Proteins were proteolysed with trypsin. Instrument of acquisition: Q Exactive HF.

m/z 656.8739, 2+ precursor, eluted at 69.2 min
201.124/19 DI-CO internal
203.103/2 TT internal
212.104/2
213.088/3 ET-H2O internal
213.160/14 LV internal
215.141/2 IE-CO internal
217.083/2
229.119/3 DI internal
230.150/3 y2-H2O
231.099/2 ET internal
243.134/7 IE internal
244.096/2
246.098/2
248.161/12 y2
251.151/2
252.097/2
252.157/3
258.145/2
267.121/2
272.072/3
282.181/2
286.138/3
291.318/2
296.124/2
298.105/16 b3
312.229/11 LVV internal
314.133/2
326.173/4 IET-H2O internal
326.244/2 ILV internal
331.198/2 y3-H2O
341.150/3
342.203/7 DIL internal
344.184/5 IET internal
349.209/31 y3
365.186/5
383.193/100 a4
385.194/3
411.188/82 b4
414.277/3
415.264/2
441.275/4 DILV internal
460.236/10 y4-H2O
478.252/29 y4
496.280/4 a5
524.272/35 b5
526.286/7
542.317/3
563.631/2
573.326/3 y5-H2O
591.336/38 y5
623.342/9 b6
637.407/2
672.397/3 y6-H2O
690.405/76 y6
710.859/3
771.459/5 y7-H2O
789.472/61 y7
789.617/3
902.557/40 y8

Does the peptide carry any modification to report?
Yes, the following: cyclisation to pyroglutamate on the N-terminus.

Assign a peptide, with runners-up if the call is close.
(pyro)-QADILVVIETTK
Assignment confidence: 99%

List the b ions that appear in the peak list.
b3, b4, b5 and b6.

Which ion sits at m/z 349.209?
The peak at m/z 349.209 belongs to y3, i.e. the last 3 residues (TTK), charge 1+.